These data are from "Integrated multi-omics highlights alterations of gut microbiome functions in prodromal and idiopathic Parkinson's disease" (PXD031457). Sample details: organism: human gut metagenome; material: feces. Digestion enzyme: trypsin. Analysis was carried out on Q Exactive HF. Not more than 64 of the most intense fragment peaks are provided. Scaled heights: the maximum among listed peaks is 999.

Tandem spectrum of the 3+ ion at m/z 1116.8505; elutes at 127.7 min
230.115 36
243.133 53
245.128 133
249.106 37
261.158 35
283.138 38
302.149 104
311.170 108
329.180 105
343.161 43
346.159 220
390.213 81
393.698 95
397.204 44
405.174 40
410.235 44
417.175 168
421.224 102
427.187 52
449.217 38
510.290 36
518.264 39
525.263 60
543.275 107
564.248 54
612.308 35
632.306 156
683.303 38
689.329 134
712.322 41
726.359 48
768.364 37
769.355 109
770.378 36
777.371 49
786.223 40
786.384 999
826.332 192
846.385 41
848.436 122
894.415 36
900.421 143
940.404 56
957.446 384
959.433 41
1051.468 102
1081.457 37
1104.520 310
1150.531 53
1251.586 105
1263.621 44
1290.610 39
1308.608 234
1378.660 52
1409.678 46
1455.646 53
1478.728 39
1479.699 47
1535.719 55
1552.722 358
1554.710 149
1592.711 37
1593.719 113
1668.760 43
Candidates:
1. VQTVDVQSNPFGDFFDPFGFFGNPGGGQGGTR (confidence 90%)
Chemical formula: C152H210N40O47
Calculated monoisotopic mass: 3347.5272 Da
Intensity explained: 64%
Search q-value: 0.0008
Measured neutral mass: 3347.530 Da
Order taken from the database: V1-T3, V4-D5, V6-D16, P17-F18, G29-R32
Matched peaks: 245.13 (internal-PF); 302.15 (internal-PFG); 311.17 (b3-H2O+); 329.18 (b3+); 343.16 (internal-DVQ); 390.21 (y4+); 393.70 (y9++); 410.24 (b4-H2O+); 417.18 (internal-PFGD); 449.22 (internal-PFGF); 518.26 (y5+); 525.26 (b5-H2O+); 543.28 (b5+); 632.31 (y7+); 689.33 (y8+); 768.36 (y9-H2O+); 769.36 (y9-NH3+); 786.38 (y9+); 900.42 (y10+); 957.45 (y11+); 1104.52 (y12+); 1251.59 (y13+); 1290.61 (y14-H2O+); 1308.61 (y14+); 1535.72 (y16-NH3+); 1552.72 (y16+)